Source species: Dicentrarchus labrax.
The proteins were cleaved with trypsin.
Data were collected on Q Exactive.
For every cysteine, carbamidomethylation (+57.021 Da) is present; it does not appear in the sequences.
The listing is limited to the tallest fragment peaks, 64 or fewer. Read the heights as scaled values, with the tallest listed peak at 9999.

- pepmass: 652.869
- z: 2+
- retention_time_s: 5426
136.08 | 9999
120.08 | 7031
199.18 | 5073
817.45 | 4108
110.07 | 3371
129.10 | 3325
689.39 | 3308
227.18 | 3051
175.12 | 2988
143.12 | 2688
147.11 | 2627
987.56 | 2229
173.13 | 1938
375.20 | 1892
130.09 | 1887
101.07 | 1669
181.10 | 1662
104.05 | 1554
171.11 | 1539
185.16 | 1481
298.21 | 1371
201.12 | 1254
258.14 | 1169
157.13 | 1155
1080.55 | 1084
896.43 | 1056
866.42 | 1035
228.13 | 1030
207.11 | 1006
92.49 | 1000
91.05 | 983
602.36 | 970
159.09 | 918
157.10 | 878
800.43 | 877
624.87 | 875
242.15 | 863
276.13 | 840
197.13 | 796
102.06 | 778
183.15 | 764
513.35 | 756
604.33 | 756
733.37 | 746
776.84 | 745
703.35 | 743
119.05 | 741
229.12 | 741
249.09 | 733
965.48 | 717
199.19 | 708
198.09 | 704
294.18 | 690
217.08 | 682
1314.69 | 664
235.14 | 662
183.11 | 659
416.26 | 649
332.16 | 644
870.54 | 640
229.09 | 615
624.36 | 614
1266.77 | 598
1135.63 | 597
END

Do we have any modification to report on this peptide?
Negative.

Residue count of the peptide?
The peptide is 13 residues long.

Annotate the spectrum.
y1 (175.12), y4 (416.26), y6 (602.36), y7 (689.39), y8 (817.45), y10 (987.56), b2 (171.11), b4 (375.20), y8-NH3 (800.43), a2 (143.12), int(VAG) (228.13), int(AGL) (242.15), int(SVA) (258.14), imm. Q (101.07), imm. F (120.08)

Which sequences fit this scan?
AVFGIQSSVAGLR - very high

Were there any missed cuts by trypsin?
Zero missed sites.

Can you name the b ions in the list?
b2 and b4.

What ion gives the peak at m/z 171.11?
m/z: 171.11 | Ion: b2 | Description: the first 2 residues (AV), charge 1+

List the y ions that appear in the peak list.
y1, y4, y6, y7, y8 and y10.